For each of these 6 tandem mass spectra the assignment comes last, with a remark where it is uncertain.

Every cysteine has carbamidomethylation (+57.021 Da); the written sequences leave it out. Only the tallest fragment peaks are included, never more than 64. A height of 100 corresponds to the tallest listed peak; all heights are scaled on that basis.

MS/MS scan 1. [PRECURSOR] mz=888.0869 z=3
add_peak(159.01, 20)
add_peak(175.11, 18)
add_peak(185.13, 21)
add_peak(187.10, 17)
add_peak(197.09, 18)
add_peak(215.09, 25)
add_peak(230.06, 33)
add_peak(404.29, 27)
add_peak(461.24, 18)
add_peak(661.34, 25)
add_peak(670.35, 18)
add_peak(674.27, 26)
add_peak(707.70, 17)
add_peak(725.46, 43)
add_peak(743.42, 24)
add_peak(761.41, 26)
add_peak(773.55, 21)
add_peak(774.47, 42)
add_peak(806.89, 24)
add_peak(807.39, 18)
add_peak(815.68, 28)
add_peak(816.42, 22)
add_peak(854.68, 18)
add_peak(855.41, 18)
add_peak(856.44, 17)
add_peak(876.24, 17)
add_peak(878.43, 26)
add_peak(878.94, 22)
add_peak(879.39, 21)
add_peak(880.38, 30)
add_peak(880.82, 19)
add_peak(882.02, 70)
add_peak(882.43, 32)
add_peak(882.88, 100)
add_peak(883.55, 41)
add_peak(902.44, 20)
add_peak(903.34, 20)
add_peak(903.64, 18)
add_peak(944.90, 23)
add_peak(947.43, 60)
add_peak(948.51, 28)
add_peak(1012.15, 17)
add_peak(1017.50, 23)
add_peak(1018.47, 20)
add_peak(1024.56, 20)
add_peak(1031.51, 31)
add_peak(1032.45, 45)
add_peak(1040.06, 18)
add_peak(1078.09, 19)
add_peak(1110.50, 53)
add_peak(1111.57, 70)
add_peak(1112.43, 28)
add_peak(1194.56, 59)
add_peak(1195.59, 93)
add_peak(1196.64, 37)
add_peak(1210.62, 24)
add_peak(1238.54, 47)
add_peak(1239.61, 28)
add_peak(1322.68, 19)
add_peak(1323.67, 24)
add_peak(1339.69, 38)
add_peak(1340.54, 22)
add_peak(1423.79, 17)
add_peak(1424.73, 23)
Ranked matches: {"SRTEAESWYQTKYEELQQ[Deamidated]TAGR": "65%", "SRTEAESWYQTKYEELQ[Deamidated]QTAGR": "30%"}
The site of the modification is ambiguous.
Organism: Homo sapiens
Fragment ions (best match): 175.11 y(1) | 404.29 y(4) | 661.34 y(6) | 774.47 y(7) | 1032.45 y(9) | 1195.59 y(10) | 1323.67 y(11) | 1424.73 y(12) | 773.55 y(19)+++ | 674.27 b(6) | 761.41 b(7) | 947.43 b(8) | 1110.50 b(9) | 1238.54 b(10) | 1339.69 b(11) | 670.35 b(11)++ | 880.38 b(14)++ | 944.90 b(15)++ | 743.42 b(7)-H2O | 725.46 b(12)-H2O++ | 806.89 b(13)-H2O++ | 882.02 parent-H2O+++ | 159.01 imm W | 948.51 b(8) iso1 | 1196.64 y(10) iso1 | 1239.61 b(10) iso1 | 1340.54 b(11) iso1

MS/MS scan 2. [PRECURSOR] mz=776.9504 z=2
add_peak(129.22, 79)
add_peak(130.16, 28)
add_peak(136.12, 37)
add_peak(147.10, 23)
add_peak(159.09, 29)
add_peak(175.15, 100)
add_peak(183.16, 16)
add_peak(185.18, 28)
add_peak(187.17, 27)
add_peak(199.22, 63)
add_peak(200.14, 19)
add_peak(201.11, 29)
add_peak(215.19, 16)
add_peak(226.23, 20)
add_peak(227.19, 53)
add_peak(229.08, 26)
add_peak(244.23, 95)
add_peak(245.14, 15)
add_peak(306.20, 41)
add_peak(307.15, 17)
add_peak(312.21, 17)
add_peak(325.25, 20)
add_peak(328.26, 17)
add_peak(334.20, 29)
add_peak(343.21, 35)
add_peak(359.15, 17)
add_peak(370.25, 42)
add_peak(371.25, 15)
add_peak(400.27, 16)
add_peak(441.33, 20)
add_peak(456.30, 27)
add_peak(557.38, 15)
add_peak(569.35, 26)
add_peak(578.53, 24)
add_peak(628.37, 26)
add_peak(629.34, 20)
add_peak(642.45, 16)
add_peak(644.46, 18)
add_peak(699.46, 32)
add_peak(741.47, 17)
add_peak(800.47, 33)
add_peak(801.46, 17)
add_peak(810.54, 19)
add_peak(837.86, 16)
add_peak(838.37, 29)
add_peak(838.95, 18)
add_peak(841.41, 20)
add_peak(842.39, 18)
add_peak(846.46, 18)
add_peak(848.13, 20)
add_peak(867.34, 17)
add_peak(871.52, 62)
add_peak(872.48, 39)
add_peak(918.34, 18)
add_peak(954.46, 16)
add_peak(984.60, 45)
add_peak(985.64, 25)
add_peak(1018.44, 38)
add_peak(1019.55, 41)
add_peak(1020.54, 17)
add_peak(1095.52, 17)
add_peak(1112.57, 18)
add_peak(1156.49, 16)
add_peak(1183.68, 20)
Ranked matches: {"LLE[Methyl]AQIATGGIIDPK": "90%"}
Elemental formula: C70H121N17O22 | Precursor mass error: -0.6 ppm | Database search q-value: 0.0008 | Organism: Homo sapiens
Fragment ions: 147.10 y(1) | 244.23 y(2) | 359.15 y(3) | 642.45 y(6) | 699.46 y(7) | 800.47 y(8) | 871.52 y(9) | 984.60 y(10) | 1112.57 y(11) | 1183.68 y(12) | 227.19 b(2) | 370.25 b(3) | 441.33 b(4) | 569.35 b(5) | 129.22 y(1)-H2O | 226.23 y(2)-H2O | 199.22 a(2) | 371.25 b(3) iso1 | 801.46 y(8) iso1 | 872.48 y(9) iso1 | 985.64 y(10) iso1

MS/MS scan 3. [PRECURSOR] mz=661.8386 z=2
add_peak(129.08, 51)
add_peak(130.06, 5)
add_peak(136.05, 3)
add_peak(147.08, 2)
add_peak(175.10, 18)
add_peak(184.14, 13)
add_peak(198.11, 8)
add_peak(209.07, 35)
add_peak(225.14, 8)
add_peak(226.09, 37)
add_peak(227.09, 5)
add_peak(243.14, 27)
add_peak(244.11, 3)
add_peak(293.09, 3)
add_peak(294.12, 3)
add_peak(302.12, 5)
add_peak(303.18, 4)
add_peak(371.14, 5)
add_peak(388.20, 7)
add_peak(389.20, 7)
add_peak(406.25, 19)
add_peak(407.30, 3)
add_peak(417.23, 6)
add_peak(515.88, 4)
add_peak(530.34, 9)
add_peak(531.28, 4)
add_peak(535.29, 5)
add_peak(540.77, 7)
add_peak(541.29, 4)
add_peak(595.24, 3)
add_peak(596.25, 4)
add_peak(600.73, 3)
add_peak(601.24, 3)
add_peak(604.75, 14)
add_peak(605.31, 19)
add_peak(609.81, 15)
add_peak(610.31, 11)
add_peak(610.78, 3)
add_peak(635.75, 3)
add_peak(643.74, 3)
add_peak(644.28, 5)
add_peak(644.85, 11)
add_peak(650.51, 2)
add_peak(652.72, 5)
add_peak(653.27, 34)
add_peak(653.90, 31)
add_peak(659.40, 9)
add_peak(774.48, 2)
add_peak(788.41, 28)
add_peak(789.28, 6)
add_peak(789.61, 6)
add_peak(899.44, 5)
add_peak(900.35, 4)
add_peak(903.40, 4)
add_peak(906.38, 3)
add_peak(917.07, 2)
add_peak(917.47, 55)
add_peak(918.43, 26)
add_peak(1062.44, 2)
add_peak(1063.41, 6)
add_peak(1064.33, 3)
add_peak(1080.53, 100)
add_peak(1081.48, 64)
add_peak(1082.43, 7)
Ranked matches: none found

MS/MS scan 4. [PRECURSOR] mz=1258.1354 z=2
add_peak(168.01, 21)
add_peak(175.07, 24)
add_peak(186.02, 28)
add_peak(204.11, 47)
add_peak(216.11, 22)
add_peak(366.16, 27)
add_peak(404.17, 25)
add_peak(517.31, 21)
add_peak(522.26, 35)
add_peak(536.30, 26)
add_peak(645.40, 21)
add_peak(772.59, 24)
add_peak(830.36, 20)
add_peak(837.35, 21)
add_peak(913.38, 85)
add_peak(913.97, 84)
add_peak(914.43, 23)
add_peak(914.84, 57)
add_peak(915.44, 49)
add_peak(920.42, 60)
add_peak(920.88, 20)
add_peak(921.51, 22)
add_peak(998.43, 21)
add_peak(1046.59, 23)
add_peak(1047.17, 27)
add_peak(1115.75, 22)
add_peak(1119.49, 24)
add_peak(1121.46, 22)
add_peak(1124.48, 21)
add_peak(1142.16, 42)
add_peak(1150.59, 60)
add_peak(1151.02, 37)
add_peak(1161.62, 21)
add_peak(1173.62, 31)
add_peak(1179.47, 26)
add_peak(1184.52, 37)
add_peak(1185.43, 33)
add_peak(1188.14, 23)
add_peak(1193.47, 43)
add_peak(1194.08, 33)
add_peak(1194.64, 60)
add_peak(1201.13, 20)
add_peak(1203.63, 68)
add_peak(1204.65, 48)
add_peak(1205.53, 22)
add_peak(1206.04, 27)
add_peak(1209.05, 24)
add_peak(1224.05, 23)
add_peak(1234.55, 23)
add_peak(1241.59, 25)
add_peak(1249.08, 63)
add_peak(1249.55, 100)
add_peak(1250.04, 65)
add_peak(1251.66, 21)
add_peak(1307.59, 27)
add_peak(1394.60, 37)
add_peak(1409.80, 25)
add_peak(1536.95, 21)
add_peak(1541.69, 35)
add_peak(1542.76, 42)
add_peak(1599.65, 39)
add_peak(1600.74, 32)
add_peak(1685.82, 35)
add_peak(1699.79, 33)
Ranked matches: {"SKAEAE[Methyl]SLYQSKYEELQITAGR": "20%", "SKAE[Methyl]AESLYQSKYEELQITAGR": "20%"}
The site of the modification is ambiguous.
Fragment ions (best match): 175.07 y(1) | 404.17 y(4) | 517.31 y(5) | 645.40 y(6) | 1179.47 y(10) | 1307.59 y(11) | 1394.60 y(12) | 1685.82 y(14) | 1150.59 y(20)++ | 216.11 b(2) | 830.36 b(8) | 1121.46 b(10) | 998.43 y(9)-H2O | 1161.62 y(10)-H2O | 1249.55 parent-H2O++ | 1250.04 parent-NH3++

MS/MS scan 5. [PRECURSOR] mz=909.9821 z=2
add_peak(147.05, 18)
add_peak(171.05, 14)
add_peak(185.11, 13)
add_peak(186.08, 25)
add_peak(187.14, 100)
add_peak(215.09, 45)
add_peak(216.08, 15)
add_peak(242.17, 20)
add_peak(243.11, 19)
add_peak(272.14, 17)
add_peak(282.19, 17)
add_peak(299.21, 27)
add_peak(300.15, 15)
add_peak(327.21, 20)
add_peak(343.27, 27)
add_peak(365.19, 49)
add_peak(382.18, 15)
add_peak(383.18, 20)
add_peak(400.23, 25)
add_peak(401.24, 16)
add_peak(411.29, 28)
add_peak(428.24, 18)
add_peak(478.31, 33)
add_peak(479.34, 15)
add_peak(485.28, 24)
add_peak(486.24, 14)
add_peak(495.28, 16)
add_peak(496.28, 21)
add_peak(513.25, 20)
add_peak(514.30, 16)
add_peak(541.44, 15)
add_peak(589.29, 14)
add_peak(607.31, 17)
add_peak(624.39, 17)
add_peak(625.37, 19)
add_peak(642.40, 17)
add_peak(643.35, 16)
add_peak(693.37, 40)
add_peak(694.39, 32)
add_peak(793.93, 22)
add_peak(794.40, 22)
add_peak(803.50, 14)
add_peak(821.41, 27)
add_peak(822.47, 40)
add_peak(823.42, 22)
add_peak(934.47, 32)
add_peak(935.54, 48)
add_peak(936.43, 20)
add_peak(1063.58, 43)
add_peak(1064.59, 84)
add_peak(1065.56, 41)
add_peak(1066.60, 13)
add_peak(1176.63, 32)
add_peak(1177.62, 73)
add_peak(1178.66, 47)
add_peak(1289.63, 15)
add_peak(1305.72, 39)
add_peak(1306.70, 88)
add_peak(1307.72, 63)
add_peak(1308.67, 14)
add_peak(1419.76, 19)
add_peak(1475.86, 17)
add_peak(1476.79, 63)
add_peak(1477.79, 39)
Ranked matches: {"TLQGLEIELQ[Deamidated]SQLSMK": "35%", "TIQGLEIELQ[Deamidated]SQLSMK": "35%", "TLQGLEIELQSQ[Deamidated]LSMK": "25%"}
Fragment ions (best match): 147.05 y(1) | 365.19 y(3) | 478.31 y(4) | 693.37 y(6) | 822.47 y(7) | 935.54 y(8) | 1064.59 y(9) | 1177.62 y(10) | 1306.70 y(11) | 1419.76 y(12) | 1476.79 y(13) | 215.09 b(2) | 343.27 b(3) | 400.23 b(4) | 513.25 b(5) | 642.40 b(6) | 1289.63 y(11)-NH3 | 793.93 y(14)-H2O++ | 382.18 b(4)-H2O | 383.18 b(4)-NH3 | 495.28 b(5)-H2O | 496.28 b(5)-NH3 | 624.39 b(6)-H2O | 625.37 b(6)-NH3 | 187.14 a(2) | 485.28 a(5) | 589.29 y(5)-NH3 or y(10)++ | 823.42 y(7) iso1 | 936.43 y(8) iso1 | 1065.56 y(9) iso1 | 1178.66 y(10) iso1 | 1307.72 y(11) iso1 | 1477.79 y(13) iso1

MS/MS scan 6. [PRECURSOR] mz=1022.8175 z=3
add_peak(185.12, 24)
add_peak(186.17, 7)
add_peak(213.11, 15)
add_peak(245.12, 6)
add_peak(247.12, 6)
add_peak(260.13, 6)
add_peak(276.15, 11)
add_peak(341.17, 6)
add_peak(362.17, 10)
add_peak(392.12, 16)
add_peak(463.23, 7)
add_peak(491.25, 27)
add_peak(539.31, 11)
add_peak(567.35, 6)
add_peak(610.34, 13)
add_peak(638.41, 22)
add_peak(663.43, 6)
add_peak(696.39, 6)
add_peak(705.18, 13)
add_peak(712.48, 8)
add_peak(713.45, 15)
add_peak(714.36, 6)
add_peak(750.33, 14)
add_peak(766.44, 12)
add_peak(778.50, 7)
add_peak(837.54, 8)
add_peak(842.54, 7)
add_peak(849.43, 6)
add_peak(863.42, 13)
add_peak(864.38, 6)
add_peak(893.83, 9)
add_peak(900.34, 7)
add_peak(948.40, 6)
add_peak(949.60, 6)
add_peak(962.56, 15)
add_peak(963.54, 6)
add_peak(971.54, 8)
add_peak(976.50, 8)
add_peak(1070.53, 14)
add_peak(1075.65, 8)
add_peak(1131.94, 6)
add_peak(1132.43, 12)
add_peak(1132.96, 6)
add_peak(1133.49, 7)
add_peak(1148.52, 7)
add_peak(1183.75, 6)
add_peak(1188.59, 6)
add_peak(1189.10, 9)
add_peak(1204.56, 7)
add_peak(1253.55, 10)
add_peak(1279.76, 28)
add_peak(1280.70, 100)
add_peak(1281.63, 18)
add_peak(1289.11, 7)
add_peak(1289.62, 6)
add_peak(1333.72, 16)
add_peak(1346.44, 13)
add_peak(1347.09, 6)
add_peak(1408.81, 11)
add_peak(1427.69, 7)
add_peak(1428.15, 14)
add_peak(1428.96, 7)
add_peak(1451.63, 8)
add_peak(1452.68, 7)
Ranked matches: no confident match

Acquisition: The biological source of the sample is Homo sapiens. Proteolysis: trypsin. Fragment m/z values are accurate only to about 0.5.